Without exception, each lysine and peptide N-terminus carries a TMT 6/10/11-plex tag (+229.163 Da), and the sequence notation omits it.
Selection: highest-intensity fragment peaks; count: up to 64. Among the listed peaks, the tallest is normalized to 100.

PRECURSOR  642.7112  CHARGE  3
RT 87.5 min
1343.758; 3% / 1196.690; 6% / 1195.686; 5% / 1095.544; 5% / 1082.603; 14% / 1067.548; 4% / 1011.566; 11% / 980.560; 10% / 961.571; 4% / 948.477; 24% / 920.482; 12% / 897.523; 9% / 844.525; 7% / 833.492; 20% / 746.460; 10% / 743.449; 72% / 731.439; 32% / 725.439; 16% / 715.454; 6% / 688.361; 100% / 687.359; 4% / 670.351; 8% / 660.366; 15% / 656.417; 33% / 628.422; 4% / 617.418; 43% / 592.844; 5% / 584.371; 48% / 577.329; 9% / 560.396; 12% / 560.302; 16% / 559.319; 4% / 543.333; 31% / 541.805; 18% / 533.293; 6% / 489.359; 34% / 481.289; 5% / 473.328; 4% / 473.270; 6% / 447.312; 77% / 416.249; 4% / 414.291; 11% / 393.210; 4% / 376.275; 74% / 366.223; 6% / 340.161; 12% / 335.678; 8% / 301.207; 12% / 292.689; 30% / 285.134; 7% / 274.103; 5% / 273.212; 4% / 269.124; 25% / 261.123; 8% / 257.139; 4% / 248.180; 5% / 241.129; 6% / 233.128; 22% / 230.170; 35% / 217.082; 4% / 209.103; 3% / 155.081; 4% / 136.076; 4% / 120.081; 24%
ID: AIELSPGNALFHAK [high, 99%]
Modifications: only the fixed ones; Molecular formula: C83[13C]8H146N20[15N]2O23; Theoretical neutral mass: 1925.1140 Da; Precursor mass error: -1.2 ppm; Explained intensity: 58%; Bonds covered: 12 of 13; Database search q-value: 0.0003; Precursor neutral mass: 1925.112 Da; Residues the ladder does not order: P6-G7
Annotated peaks: {"376.28": "y_1+ +K", "447.31": "y_2+ +A", "584.37": "y_3+ +H", "292.69": "y_3++", "731.44": "y_4+ +F", "366.22": "y_4++", "844.53": "y_5+ +L", "301.21": "b_1+ +A", "414.29": "b_2+ +I", "543.33": "b_3+ +E", "656.42": "b_4+ +L", "743.45": "b_5+ +S", "897.52": "b_7+ +PG", "1011.57": "b_8+ +N", "1082.60": "b_9+ +A", "1195.69": "b_10+ +L", "725.44": "b_5-H2O+", "273.21": "a_1+", "628.42": "a_4+", "715.45": "a_5+", "155.08": "int PG", "209.10": "int HA", "257.14": "int FH-CO", "269.12": "int PGN", "285.13": "int FH", "340.16": "int PGNA", "120.08": "F immonium", "230.17": "whole tag", "1196.69": "b_10+ isotope"}

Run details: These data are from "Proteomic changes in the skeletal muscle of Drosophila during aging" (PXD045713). The specimen is from Drosophila melanogaster. The sample: run type: fraction series; strain: w1118; material: thorax (skeletal muscle), male; mixed conditions: age 1 week and 8 weeks; fraction: 3. Proteins were proteolysed with trypsin. Tandem mass spectra were obtained on Orbitrap Fusion by means of HCD fragmentation.